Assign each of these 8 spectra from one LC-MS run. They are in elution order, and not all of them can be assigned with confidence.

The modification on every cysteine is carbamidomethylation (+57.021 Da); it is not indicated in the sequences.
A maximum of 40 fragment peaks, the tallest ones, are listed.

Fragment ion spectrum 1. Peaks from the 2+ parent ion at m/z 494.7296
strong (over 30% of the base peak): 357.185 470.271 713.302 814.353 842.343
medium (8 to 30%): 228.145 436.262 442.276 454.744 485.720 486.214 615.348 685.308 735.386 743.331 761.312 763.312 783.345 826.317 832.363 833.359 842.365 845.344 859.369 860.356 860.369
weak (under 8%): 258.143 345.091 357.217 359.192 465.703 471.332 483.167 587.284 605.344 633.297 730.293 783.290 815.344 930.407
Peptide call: RAELY(ph)EK
ID confidence: 99%
Interpreted peaks:
mz,ion
761.312,y5
228.145,b2
357.185,b3
470.271,b4
713.302,b5
842.343,b6
258.143,y2-H2O
442.276,a4
685.308,a5
814.353,a6
485.720,precursor-H2O++
486.214,precursor-NH3++

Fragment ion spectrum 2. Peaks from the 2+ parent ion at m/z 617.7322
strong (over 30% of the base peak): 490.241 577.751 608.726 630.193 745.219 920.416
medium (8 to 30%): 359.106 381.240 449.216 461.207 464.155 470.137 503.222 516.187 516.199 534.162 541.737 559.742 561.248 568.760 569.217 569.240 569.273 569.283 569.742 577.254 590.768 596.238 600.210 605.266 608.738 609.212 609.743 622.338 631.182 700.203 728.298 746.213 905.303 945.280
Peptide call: RDY(ph)DDMSPR
ID confidence: 90%
Interpreted peaks:
mz,ion
490.241,y4
605.266,y5
630.193,b4
745.219,b5
945.280,b7-H2O
608.726,precursor-H2O++
609.212,precursor-NH3++

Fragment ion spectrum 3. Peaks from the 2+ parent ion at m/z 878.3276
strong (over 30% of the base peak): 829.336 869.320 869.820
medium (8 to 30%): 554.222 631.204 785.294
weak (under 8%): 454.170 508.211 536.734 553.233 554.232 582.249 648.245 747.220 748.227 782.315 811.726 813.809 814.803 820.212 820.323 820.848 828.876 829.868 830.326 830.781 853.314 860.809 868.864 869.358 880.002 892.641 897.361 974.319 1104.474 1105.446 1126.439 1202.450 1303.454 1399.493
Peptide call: EGHETPMDIDSDDS(ph)K
ID confidence: 55%
Close rivals: EGHETPMDIDS(ph)DDSK (45%)
Localization is not certain.
Interpreted peaks (first sequence):
mz,ion
631.204,y5
974.319,y8
1202.450,y10
1303.454,y11
785.294,y13++
813.809,y14++
554.222,b5
782.315,b7
648.245,y6-H3PO4
829.336,precursor-H3PO4++
869.320,precursor-H2O++
869.820,precursor-NH3++

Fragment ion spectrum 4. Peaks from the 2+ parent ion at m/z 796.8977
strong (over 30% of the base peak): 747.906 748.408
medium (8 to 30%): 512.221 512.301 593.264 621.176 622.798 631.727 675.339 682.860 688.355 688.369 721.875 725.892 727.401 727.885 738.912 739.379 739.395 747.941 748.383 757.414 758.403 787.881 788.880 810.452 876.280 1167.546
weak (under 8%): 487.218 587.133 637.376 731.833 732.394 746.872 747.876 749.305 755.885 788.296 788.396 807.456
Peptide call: AAGARPLTS(ph)PESLSR
ID confidence: 45%
Close rivals: AAGARPLT(ph)SPESLSR (10%)
Localization is not certain.
Interpreted peaks (first sequence):
mz,ion
688.369,y6
637.376,b7
807.456,b9-H3PO4
747.906,precursor-H3PO4++
787.881,precursor-H2O++
748.408,precursor-H3PO4++ isotope

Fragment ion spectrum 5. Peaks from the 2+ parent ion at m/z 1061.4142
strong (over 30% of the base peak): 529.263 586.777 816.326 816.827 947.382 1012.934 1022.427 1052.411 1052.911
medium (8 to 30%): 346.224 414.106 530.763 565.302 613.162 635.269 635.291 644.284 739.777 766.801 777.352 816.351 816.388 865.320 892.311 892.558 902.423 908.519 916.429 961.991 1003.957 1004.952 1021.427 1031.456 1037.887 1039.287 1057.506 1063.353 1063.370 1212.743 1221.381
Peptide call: (ac)-ADFDTY(ph)DDRAYSSFGGGR
ID confidence: 45%
Close rivals: (ac)-ADFDT(ph)YDDRAYSSFGGGR (40%)
Localization is not certain.
Interpreted peaks (first sequence):
mz,ion
1057.506,y10
529.263,y10++
586.777,y11++
644.284,y12++
816.326,y14++
947.382,y16++
635.291,y12-H2O++
865.320,y15-NH3++
1052.411,precursor-H2O++
1052.911,precursor-NH3++
816.827,y14++ isotope

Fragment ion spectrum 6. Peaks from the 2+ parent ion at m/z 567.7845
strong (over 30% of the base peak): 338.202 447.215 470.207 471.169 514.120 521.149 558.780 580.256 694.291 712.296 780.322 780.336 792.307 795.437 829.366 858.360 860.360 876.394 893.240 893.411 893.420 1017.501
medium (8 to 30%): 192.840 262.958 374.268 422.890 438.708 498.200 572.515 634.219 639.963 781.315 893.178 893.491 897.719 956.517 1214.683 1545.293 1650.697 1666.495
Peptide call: QILY(ph)NYLK
ID confidence: 90%
Interpreted peaks:
mz,ion
780.336,y5
893.420,y6
447.215,y6++
712.296,b5
876.394,y6-NH3
438.708,y6-NH3++
338.202,b3-NH3
580.256,b4-H2O
694.291,b5-H2O
858.360,b6-NH3
558.780,precursor-H2O++
470.207,ILY(ph) internal

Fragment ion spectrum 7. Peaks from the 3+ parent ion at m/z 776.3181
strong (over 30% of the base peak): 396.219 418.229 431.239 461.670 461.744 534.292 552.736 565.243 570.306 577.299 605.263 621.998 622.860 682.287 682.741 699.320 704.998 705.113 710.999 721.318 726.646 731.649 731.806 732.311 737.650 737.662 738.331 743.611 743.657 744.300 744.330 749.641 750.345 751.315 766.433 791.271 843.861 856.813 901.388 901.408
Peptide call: GTEAS(ph)PPQNNSGSSS(ph)PVFTFR
ID confidence: 45%
Close rivals: GTEASPPQNNS(ph)GSSS(ph)PVFTFR (15%); GTEASPPQNNSGS(ph)SS(ph)PVFTFR (10%); GTEASPPQNNSGSS(ph)S(ph)PVFTFR (5%)
Localization is not certain.
Interpreted peaks (first sequence):
mz,ion
570.306,y4
766.433,y6
901.408,y16++
418.229,y7-H3PO4++
461.744,y8-H3PO4++
731.806,y13-NH3++
843.861,y15-H2O++
750.345,b8-H3PO4
743.657,precursor-H3PO4+++
732.311,y13-NH3++ isotope

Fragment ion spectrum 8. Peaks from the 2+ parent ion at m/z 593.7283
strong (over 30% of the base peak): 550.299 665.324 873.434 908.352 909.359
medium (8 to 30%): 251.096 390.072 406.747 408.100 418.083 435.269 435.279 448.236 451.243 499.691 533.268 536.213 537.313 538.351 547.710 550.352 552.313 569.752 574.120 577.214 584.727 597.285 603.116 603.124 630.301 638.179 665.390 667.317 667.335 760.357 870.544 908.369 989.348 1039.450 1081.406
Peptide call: DYY(ph)DDLFR
ID confidence: 99%
Interpreted peaks:
mz,ion
435.269,y3
550.299,y4
665.324,y5
908.352,y6
536.213,y7++
533.268,y4-NH3
584.727,precursor-H2O++

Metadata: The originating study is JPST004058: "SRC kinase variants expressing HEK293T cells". Sample from Homo sapiens. HEK293T cells expressing GFP-fused SRC kinase domain variants were compared with GFP-only control cells. Phosphopeptides were enriched and analysed by phosphoproteomics to study the effects of the variants. Digestion: trypsin.